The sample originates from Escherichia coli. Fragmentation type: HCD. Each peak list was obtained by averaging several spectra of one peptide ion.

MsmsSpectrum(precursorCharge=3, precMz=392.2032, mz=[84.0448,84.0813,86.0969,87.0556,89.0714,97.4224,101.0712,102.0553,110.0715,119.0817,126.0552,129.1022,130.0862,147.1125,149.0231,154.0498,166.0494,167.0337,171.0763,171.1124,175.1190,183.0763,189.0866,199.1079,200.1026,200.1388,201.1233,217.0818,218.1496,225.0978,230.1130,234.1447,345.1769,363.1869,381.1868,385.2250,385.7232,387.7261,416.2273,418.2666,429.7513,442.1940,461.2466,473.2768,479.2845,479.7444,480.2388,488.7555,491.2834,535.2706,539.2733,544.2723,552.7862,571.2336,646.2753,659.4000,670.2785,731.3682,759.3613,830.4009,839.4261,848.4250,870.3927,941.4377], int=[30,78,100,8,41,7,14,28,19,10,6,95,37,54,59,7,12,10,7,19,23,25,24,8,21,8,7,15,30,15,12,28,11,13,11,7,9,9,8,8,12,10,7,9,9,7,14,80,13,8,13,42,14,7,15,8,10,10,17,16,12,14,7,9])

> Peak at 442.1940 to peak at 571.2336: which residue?
A residue mass of 129.0426, that of glutamate (E), matches the observed gap of 129.0396.

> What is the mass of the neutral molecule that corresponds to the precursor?
1173.588 Da, from (m/z − 1.00728) × 3.

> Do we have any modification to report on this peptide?
The answer is no.

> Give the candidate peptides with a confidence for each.
1. PTQDELKESK | 99%

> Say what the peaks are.
| m/z | ion |
|---|---|
| 147.1125 | y1 +K |
| 234.1447 | y2 +S |
| 363.1869 | y3 +E |
| 491.2834 | y4 +K |
| 848.4250 | y7 +DEL |
| 488.7555 | y8++ +Q |
| 539.2733 | y9++ +T |
| 199.1079 | b2 +PT |
| 442.1940 | b4 +QD |
| 571.2336 | b5 +E |
| 129.1022 | y1-H2O |
| 130.0862 | y1-NH3 |
| 345.1769 | y3-H2O |
| 473.2768 | y4-H2O |
| 479.7444 | y8-H2O++ |
| 480.2388 | y8-NH3++ |
| 171.1124 | a2 |
| 84.0448 | immonium E-H2O |
| 84.0813 | immonium K-NH3 |
| 86.0969 | immonium L/I |
| 101.0712 | immonium Q |
| 102.0553 | immonium E |

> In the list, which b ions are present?
b2, b4 and b5.

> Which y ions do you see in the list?
y1, y2, y3, y4, y7, y8 and y9.

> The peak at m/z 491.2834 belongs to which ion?
The signal at m/z 491.2834 corresponds to y4, namely the last 4 residues (KESK), charge 1+.

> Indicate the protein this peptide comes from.
Polyribonucleotide nucleotidyltransferase (pnp, P05055), residues 165 to 174.